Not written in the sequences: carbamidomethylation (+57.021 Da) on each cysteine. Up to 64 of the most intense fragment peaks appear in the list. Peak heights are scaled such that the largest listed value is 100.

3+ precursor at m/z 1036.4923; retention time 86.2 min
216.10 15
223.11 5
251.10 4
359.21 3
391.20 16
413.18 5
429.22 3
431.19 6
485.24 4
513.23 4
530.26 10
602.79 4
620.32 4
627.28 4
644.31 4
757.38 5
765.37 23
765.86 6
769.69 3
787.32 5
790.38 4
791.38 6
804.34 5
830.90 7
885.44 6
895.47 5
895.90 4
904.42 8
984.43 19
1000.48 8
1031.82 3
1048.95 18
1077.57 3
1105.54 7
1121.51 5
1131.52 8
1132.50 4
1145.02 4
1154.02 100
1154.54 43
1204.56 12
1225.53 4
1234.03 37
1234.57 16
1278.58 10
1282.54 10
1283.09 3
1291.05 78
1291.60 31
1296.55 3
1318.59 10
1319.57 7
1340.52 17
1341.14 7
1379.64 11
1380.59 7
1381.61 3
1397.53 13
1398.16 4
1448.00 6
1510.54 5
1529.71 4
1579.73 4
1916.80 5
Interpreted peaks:
- 359.21: y3 +SPR
- 620.32: y5 +NF
- 757.38: y6 +H
- 885.44: y7 +Q
- 1000.48: y8 +D
- 1131.52: y9 +M
- 1278.58: y10 +F
- 1379.64: y11 +T
- 1579.73: y13 +SI
- 790.38: y13^2
- 1121.51: y19^2
- 251.10: b2 +SY
- 1318.59: b12
- 223.11: a2
Putative peptide: SYADQSTLHAEDPLSITFMDQHNFSPR
Certainty: 90%
Monoisotopic mass: 3106.4091 Da
Explained intensity: 12%
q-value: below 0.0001
From protein: Receptor-type tyrosine-protein phosphatase kappa (PTPRK, Q15262)
Residues: 804-830
Observed mass: 3106.455 Da
Probable second peptide in the scan: TNTNVNCPIECFMPLDVQADREDSRE/3 at m/z 1037.47, with b2 216.10, y3 391.20, b4 431.19, b5 530.26, b6 644.31, y6 791.38, b7 804.34, y10 1204.56

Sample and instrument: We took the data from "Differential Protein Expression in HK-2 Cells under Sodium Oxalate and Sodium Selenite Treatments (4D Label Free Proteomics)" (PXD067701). Origin (species): Homo sapiens. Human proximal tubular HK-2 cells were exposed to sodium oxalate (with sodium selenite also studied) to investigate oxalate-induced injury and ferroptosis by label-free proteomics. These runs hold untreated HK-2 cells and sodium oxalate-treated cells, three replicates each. Conditions of this sample: strain: HK-2; material: cells. The digesting enzyme was trypsin. Instrument used: Q Exactive. Fragmentation used: HCD.